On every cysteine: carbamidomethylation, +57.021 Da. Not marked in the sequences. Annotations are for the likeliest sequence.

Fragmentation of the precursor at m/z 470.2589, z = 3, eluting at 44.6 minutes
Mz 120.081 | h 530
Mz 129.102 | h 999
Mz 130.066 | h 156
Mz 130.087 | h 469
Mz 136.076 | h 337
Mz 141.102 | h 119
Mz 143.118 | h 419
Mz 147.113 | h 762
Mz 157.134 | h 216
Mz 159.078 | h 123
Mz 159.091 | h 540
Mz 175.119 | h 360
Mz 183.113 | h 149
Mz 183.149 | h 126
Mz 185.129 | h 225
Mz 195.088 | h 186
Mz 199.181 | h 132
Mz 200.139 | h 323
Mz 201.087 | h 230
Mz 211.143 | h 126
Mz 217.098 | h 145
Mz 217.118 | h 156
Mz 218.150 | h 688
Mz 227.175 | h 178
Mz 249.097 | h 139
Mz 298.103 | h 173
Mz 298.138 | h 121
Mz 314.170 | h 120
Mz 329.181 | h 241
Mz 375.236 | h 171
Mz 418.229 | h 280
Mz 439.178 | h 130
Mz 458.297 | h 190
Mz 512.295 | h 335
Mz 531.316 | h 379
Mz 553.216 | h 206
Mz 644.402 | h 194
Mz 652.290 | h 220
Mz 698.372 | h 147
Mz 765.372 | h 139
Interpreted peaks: 147.11: y1 +K, 218.15: y2 +A, 418.23: y4 +AE, 531.32: y5 +L, 644.40: y6 +L, 211.14: b2 +LP, 765.37: b7, 129.10: y1-H2O, 130.09: y1-NH3, 200.14: y2-H2O, 329.18: y3-H2O, 183.15: a2, 314.17: internal-LAE, 439.18: internal-PGHM(+15.99), 553.22: internal-PGHM(+15.99)N, 652.29: internal-PGHM(+15.99)NV
Best match: LPGHM(+15.99)NVLLAEAK (prob. 0.99)
Modifications: oxidation on M5 | Mass error: +0.3 ppm | Backbone bonds with an ion: 6 of 12 | Source protein: NAD(P) transhydrogenase subunit beta (pntB, B4ETT1) | Measured neutral mass: 1407.755 Da

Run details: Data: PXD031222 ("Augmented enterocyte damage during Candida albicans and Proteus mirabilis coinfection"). The study covers Candida albicans and Proteus mirabilis HI4320. Proteins were cut into peptides with trypsin. Instrument of acquisition: Q Exactive HF.